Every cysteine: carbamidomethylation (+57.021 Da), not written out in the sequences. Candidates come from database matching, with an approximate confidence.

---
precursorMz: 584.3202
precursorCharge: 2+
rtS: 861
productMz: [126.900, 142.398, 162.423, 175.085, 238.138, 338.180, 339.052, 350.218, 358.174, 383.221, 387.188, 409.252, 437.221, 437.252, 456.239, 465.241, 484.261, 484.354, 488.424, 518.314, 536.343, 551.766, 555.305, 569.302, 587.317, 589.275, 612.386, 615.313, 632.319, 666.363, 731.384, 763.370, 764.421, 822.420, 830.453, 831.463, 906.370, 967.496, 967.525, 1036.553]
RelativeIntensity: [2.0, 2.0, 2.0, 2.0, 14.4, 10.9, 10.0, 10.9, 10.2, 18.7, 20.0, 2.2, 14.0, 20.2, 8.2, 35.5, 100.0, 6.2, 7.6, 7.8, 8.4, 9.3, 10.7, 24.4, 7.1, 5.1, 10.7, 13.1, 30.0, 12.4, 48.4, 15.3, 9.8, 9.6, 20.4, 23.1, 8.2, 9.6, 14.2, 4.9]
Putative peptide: SIHVVEVQEK - near certain
Mods: none; Molecular formula: C51H86N14O17; Mass error: -3.2 ppm; Share of listed intensity explained: 56%; Cleavages seen: 5 of 9; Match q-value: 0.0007; Source protein: F-actin-capping protein subunit beta (CAPZB, P47756); Location: 150-159; Cleavage: one end was not made by the enzyme; Residues the ladder does not order: S1-I2, E6-V7, Q8-K10
Ions assigned:
484.261,y8++
731.384,y6+
465.241,internal HVVE
632.319,y5+
830.453,y7+
437.252,b4+
387.188,y3-NH3+
967.525,y8+
338.180,b3+
350.218,internal IHV
764.421,b7+
456.239,internal VEVQ
518.314,b5-H2O+
409.252,a4+

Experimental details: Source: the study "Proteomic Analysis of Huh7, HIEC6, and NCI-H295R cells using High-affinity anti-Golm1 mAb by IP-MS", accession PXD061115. The sample under study is from Homo sapiens. The sample: strain: NCI-H295R; treatment: control IgG pull-down; extract: immunoprecipitation. enzyme=trypsin. What were the spectra measured on? Bruker Daltonics timsTOF series.